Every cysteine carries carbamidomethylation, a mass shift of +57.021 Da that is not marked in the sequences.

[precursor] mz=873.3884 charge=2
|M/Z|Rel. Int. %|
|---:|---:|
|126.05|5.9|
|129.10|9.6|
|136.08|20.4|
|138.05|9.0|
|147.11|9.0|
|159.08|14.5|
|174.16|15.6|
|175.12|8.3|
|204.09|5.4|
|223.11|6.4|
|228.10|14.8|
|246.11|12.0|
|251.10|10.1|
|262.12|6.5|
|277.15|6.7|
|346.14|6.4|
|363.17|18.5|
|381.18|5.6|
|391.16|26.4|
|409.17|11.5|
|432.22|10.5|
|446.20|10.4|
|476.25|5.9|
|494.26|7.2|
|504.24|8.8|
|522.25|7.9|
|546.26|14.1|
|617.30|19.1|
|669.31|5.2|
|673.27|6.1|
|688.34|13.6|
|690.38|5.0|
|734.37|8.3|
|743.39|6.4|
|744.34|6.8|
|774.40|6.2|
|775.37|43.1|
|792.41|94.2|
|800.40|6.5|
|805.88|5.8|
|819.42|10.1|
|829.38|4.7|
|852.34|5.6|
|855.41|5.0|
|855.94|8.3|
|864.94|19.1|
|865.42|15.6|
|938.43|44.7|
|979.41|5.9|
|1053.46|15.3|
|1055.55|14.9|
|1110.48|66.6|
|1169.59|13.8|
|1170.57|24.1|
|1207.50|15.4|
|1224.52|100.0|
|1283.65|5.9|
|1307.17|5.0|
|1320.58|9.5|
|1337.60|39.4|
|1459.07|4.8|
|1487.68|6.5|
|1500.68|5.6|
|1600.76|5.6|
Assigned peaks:
ion	m/z
y1	175.12
y3	432.22
y4	546.26
y5	617.30
y6	688.34
y7	775.37
y8	938.43
y9	1053.46
y10	1110.48
y11	1224.52
y12	1337.60
y12++	669.31
y13	1500.68
b2	159.08
b3	246.11
b4	409.17
b5	522.25
y11-NH3	1207.50
y12-NH3	1320.58
b3-H2O	228.10
b4-H2O	391.16
b5-H2O	504.24
a4	381.18
a5	494.26
int. SY-CO	223.11
int. SY	251.10
int. YL	277.15
imm Y	136.08
Plausible peptides: {"SASYLNGDYSAANQER": "99%"}
Mods: none; Formula: C72H108N22O29; Precursor error: -1.7 ppm; Cleavages seen: 13 of 15; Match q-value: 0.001; Residues whose order the peaks leave open: S1-A2, Q14-E15

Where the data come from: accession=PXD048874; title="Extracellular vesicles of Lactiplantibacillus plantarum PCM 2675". Conditions of this sample: organism: Lactiplantibacillus plantarum; strain: PCM 2675; material: extracellular vesicles; medium: MRS agar. Proteins were subjected to digestion with trypsin. Which instrument? Q Exactive HF.